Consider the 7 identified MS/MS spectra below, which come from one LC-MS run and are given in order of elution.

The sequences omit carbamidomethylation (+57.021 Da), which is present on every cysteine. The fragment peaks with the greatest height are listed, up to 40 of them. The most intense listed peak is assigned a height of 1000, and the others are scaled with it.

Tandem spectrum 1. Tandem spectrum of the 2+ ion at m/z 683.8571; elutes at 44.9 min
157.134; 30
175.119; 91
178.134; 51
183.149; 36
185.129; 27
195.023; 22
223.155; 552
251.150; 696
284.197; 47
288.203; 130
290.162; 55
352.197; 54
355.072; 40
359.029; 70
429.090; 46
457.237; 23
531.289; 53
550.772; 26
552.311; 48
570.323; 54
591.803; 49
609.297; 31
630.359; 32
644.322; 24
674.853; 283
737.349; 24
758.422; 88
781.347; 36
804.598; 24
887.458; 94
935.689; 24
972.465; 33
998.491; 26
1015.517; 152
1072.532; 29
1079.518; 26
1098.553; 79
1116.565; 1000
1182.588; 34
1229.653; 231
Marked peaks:
mz,ion
175.119,y1
288.203,y2
531.289,y4
630.359,y5
758.422,y6
887.458,y7
1015.517,y8
1116.565,y9
1229.653,y10
251.150,b2
352.197,b3
609.297,b5
1079.518,b9
998.491,y8-17
1098.553,y9-18
223.155,a2
674.853,p-18(2+)
Best hit: HLTQEQVNELR (0.99)
Modifications: none
Explained intensity: 81%

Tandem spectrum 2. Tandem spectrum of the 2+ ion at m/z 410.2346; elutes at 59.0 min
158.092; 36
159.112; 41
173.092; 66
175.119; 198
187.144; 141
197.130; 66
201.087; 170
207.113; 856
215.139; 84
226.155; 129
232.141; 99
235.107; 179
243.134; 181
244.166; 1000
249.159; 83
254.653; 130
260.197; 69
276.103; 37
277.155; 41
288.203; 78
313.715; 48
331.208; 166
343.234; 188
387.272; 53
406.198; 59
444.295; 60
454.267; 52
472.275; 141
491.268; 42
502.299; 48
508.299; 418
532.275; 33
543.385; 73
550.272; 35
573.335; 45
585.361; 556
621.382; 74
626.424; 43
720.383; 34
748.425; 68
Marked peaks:
mz,ion
244.166,y2
343.234,y3
472.275,y4
585.361,y5
748.425,y6
235.107,b2
226.155,y2-18
454.267,y4-18
207.113,a2
197.130,int. VP
215.139,int. LE-28
243.134,int. LE
249.159,int. YL-28
277.155,int. YL
406.198,int. YLE
Best hit: AYLEVPK (0.99)
Modifications: none
Explained intensity: 62%

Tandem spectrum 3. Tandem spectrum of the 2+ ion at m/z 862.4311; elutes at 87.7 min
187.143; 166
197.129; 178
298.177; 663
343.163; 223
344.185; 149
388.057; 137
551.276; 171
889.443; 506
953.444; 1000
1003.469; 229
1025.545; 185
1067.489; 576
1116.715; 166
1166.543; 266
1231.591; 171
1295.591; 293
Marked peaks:
mz,ion
953.444,y8
1067.489,y9
1166.543,y10
1295.591,y11
889.443,y8-64
1231.591,y11-64
197.129,b2-18
298.177,b3-18
187.143,a2
343.163,int. EVN
Best hit: LTTIEVNPEYAQM[Oxidation]AK (0.90)
Modifications: oxidation on M13
Explained intensity: 80%

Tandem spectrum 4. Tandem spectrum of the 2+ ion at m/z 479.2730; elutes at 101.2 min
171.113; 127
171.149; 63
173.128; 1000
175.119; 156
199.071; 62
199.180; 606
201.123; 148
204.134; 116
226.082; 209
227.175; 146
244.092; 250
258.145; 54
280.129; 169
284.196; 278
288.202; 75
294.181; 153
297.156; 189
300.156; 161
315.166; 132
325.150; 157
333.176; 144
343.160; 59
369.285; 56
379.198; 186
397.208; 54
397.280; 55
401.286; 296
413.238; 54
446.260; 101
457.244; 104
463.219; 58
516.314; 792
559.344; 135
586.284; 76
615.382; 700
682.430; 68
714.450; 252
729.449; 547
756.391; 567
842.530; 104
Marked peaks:
mz,ion
175.119,y1
288.202,y2
401.286,y3
516.314,y4
615.382,y5
714.450,y6
244.092,b2
343.160,b3
226.082,b2-18
325.150,b3-18
315.166,a3
Best hit: ENVVDLLR (0.99)
Modifications: none
Explained intensity: 36%

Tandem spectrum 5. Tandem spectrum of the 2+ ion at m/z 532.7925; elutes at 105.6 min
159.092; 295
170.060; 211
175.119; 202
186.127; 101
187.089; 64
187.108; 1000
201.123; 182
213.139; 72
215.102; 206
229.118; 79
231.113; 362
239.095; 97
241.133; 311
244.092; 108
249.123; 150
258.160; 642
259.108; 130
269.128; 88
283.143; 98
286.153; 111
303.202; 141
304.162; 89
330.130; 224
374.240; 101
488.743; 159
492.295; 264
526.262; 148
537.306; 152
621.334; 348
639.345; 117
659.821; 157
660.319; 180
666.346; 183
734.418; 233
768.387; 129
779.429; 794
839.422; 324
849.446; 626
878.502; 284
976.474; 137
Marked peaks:
mz,ion
303.202,y3
374.240,y4
537.306,y5
666.346,y6
779.429,y7
878.502,y8
286.153,b2
258.160,a2
159.092,Imm-W
Best hit: WVLEYAGVK (0.99)
Modifications: none
Explained intensity: 29%
Apparently also in the isolation window: EFGGEVHAEISYTR [z=3] - y1 175.119, y4 526.262, y5 639.345, y6 768.387, y7 839.422

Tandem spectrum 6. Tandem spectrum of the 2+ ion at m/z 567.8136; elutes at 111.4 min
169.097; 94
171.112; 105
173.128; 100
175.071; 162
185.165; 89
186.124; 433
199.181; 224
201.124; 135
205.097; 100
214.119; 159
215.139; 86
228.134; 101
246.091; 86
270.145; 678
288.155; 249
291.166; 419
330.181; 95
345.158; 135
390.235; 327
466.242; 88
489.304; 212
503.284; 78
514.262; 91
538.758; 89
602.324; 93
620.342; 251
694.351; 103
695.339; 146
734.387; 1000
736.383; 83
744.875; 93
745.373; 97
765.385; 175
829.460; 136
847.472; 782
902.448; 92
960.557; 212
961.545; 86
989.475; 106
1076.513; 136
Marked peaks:
mz,ion
291.166,y3
390.235,y4
489.304,y5
620.342,y6
734.387,y7
847.472,y8
960.557,y9
175.071,b2
288.155,b3
829.460,y8-18
270.145,b3-18
173.128,int. SL-28
201.124,int. SL
228.134,int. LN
246.091,int. NM
345.158,int. NMV
Best hit: SSLLNMVVGSK (0.99)
Modifications: none
Explained intensity: 63%
Apparently also in the isolation window: NVVAEISSHALDQYR [z=3] - b2 214.119, y3 466.242, y5 694.351, y6 765.385, y7 902.448, y8 989.475, y9 1076.513

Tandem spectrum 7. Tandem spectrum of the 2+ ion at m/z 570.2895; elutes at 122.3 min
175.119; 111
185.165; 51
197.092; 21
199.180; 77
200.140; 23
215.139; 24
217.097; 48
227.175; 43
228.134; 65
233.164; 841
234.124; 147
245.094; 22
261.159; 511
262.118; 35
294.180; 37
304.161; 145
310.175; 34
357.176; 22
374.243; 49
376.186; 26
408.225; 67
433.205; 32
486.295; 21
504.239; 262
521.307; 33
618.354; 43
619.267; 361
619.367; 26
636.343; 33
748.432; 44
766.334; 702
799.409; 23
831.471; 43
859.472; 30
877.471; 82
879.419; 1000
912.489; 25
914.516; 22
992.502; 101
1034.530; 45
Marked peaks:
mz,ion
175.119,y1
304.161,y2
433.205,y3
504.239,y4
619.267,y5
766.334,y6
879.419,y7
992.502,y8
261.159,b2
374.243,b3
521.307,b4
636.343,b5
233.164,a2
199.180,int. LL-28
227.175,int. LL
376.186,int. LFD
Best hit: FLLFDAEER (0.99)
Modifications: none
Explained intensity: 81%

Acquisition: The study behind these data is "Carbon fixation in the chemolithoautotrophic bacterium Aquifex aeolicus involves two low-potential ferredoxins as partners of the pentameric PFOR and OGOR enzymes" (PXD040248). The biological source of the sample is Aquifex aeolicus. Sample details: strain: VF5; material: cells; medium: SME mineral medium with thiosulfate under H2/CO2; time: late exponential phase; extract: total protein extract (5% SDS), S-Trap digestion. The peptides come from proteins digested with trypsin. Fragment spectra were generated by HCD and measured on Q Exactive.